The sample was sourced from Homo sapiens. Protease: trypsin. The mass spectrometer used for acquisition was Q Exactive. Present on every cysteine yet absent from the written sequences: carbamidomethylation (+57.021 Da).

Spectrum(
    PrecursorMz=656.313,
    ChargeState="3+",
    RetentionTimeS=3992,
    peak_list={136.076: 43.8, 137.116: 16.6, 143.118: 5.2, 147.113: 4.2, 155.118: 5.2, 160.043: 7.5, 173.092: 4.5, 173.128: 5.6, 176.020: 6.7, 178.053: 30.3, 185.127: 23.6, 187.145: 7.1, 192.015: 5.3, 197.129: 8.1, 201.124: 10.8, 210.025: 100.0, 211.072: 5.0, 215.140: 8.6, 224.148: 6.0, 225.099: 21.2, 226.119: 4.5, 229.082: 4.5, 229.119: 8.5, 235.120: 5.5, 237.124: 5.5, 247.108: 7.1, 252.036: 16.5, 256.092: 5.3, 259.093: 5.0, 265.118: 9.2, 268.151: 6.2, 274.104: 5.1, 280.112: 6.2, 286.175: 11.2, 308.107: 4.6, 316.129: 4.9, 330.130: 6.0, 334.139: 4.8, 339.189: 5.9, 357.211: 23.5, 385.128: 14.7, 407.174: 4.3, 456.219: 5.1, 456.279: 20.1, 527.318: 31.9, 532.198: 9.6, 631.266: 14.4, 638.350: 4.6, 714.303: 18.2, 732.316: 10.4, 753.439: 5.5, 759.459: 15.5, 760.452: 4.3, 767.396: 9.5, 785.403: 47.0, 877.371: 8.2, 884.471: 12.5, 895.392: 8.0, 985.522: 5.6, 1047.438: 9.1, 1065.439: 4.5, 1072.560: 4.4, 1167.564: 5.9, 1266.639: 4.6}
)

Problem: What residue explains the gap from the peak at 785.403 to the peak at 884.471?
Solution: The residue matching the gap of 99.068 is valine (V), residue mass 99.068.

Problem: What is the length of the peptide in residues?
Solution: It contains 17 residues.

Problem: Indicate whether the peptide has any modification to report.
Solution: Yes. To be listed: a heavy SILAC label on R17.

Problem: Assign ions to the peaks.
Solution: 185.127 -> y1 +R[Label:13C(6)15N(4)], 286.175 -> y2 +T, 357.211 -> y3 +A, 456.279 -> y4 +V, 527.318 -> y5 +A, 785.403 -> y7 +EE, 884.471 -> y8 +V, 985.522 -> y9 +T, 1072.560 -> y10 +S, 225.099 -> b2 +SH, 385.128 -> b3 +C, 532.198 -> b4 +F, 631.266 -> b5 +V, 732.316 -> b6 +T, 638.350 -> y6-H2O, 767.396 -> y7-H2O, 714.303 -> b6-H2O, 877.371 -> b7-H2O, 1065.439 -> b9-H2O, 173.092 -> int AT, 173.128 -> int VT-CO, 201.124 -> int VT, 229.119 -> int VE, 237.124 -> int TY-CO, 247.108 -> int TY-H2O, 259.093 -> int EE, 265.118 -> int TY, 280.112 -> int CF-CO, 308.107 -> int CF, 330.130 -> int EEA, 407.174 -> int CFV, 136.076 -> imm(Y)

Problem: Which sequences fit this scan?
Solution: SHCFVTYSTVEEAVATR[Label:13C(6)15N(4)]
Match probability: 99%